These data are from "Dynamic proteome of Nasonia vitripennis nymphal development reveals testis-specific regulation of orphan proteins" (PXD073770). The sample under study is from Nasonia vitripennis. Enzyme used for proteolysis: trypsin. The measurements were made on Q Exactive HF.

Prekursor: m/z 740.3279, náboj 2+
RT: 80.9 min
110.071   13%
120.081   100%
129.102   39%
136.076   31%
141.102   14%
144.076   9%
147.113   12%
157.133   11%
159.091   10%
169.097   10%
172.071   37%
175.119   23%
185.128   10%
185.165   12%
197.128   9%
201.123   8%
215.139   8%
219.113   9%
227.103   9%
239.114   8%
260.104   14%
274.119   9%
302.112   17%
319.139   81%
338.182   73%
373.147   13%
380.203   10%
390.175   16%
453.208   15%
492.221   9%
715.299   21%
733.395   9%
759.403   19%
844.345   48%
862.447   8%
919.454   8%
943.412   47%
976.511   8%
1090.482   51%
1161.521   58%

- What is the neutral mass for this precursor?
  The m/z less the proton mass (1.00728), all multiplied by 2, is 1478.641 Da.

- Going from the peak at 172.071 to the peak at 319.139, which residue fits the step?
  Delta = 147.068; match: phenylalanine (F) (residue mass 147.068).

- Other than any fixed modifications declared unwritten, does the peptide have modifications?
  None.

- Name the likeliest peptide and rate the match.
  NGFAFVEFDDYR, 99%

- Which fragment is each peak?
  120.081 (F immonium) | 136.076 (Y immonium) | 144.076 (a2) | 172.071 (b2) | 175.119 (y1) | 219.113 (int(FA)) | 302.112 (b3-NH3) | 319.139 (b3) | 338.182 (y2) | 373.147 (b4-NH3) | 390.175 (b4) | 453.208 (y3) | 715.299 (y5) | 844.345 (y6) | 943.412 (y7) | 1090.482 (y8) | 1161.521 (y9)

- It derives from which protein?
  RRM domain-containing protein (A0A7M7G8Q0), residues 36 to 47; the same sequence is also encoded elsewhere (other genes: 7).

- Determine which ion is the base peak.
  It is F immonium at m/z 120.081: the immonium ion of phenylalanine.

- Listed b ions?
  b2, b3 and b4.